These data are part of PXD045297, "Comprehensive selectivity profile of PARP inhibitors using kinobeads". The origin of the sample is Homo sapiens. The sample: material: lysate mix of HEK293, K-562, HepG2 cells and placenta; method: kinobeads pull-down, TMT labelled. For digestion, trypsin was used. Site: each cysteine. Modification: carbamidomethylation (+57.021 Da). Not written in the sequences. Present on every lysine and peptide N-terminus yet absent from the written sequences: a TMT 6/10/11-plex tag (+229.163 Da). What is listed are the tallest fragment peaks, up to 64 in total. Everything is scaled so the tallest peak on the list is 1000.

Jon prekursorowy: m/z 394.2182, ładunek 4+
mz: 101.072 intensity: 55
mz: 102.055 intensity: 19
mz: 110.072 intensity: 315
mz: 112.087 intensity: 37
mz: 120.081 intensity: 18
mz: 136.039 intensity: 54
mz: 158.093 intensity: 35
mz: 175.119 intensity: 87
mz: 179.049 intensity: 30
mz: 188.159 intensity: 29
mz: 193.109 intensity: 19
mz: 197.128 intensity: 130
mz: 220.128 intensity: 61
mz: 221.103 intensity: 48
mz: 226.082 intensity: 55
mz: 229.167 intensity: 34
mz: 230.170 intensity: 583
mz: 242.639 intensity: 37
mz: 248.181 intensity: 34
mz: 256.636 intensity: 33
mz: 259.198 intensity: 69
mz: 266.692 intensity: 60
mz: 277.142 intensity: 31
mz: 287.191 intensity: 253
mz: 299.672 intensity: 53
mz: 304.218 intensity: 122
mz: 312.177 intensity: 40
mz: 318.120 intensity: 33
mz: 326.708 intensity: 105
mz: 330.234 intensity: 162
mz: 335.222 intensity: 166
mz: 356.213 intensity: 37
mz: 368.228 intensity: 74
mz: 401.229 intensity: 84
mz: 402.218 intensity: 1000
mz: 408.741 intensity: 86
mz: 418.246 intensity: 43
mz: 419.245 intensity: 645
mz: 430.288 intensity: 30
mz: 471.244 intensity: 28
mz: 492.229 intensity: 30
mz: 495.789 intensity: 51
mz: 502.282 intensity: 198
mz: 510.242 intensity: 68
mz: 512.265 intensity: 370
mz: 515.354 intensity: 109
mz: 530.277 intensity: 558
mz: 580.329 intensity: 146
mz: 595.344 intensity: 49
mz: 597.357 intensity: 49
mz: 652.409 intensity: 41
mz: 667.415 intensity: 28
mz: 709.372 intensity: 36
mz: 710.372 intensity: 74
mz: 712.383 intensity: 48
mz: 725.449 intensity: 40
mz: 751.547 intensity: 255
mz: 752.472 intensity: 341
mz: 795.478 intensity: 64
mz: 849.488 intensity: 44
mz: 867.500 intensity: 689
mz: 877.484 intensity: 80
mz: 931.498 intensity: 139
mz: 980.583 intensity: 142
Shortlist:
1. GDQIDM[+15.9949]HRK | 0.99
Monoisotopic mass: 1572.8448 Da; Mass error: -0.7 ppm; Share of listed intensity explained: 63%; Bond coverage: 7 of 8; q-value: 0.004; Protein: Isochorismatase domain-containing protein 1 (ISOC1, Q96CN7); Position in protein: 59-67; Observed mass: 1572.844 Da; Peptide ends: one end was not made by the enzyme
Fragment matches: 266.692 is y2++ | 335.222 is y3++ | 408.741 is y4++ | 931.498 is y5 | 287.191 is b1 | 402.218 is b2 | 530.277 is b3 | 515.354 is y2-NH3 | 652.409 is y3-NH3 | 326.708 is y3-NH3++ | 752.472 is y4-CH4SO | 867.500 is y5-CH4SO | 980.583 is y6-CH4SO | 512.265 is b3-H2O | 259.198 is a1 | 502.282 is a3 | 101.072 is imm(Q) | 110.072 is imm(H) | 112.087 is imm(R-NH3) | 230.170 is tag ion